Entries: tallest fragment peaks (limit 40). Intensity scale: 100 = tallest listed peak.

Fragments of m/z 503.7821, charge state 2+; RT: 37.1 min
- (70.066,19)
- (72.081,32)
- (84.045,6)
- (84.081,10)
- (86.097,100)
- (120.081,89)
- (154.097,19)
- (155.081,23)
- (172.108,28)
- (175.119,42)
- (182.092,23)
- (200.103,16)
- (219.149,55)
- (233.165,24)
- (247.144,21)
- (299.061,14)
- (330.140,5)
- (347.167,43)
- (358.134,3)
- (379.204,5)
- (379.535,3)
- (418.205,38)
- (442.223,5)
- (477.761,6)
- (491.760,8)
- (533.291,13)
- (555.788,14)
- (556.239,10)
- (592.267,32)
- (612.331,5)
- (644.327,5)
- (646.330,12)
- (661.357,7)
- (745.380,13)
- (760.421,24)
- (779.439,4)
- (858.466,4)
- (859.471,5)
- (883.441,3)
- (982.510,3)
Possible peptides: {"FVVQGTEVK": "confident"}
Chemical formula: C46H75N11O14
Bonds covered: 4 of 8
Protein: Protein BEX4 (Bex4, Q9CWT2)
Protein's organism: Mus musculus
Measured neutral mass: 1005.550 Da
Peak identities: 120.081 (imm(F)); 219.149 (a2); 72.081 (imm(V)); 760.421 (y7); 247.144 (b2); 533.291 (y5); 84.081 (imm(K-NH3)); 661.357 (y6); 84.045 (imm(E-H2O)); 859.471 (y8); 644.327 (y6-NH3)

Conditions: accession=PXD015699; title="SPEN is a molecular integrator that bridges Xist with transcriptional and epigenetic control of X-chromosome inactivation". The specimen is from Mus musculus. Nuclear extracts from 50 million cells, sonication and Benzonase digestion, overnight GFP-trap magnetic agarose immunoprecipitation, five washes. Recorded for this sample: material: nuclear extract; extract: GFP-trap immunoprecipitate. Protease used: trypsin. These are HCD spectra acquired on Q Exactive HF-X.